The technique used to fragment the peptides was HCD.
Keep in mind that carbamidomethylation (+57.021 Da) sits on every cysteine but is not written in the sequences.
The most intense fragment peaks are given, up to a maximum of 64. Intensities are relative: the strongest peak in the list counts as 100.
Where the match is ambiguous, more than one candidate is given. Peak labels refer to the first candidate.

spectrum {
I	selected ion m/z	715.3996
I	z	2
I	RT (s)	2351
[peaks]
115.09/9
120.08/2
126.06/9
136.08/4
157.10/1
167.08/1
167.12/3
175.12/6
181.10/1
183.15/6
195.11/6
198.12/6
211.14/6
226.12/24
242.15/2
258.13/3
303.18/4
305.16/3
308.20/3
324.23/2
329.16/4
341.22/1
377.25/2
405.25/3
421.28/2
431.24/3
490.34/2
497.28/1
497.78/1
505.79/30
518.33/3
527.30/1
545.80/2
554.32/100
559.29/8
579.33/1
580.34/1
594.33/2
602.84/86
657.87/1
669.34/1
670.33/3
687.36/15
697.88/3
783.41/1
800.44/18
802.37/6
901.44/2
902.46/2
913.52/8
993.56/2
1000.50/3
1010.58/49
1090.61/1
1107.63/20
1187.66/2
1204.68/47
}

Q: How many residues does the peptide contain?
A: 12 residues long.

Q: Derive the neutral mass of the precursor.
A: 1428.785 Da [(m/z − 1.00728) × 2].

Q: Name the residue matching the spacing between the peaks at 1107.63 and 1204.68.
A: The step is 97.05; proline (P) has residue mass 97.05 and matches it.

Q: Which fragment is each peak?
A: 167.12: int. PP-CO; 175.12: y1; 183.15: int. PL-CO; 195.11: int. PP; 198.12: a2; 211.14: int. PL; 226.12: b2; 242.15: int. LQ; 303.18: y2; 305.16: b3-H2O; 308.20: int. PPL; 324.23: int. PLL; 405.25: int. PPPL; 421.28: int. PPLL; 431.24: y3; 497.28: y8-NH3^2; 497.78: y8-NH3^2+i; 505.79: y8^2; 518.33: int. PPPLL; 545.80: y9-NH3^2; 554.32: y9^2; 559.29: y4; 594.33: y10-NH3^2; 602.84: y10^2; 670.33: y5-NH3; 687.36: y5; 783.41: y6-NH3; 800.44: y6; 913.52: y7; 993.56: y8-NH3; 1010.58: y8; 1107.63: y9; 1187.66: y10-NH3; 1204.68: y10

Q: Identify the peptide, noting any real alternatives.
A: PQPPPLLQQQQR - very high, 99%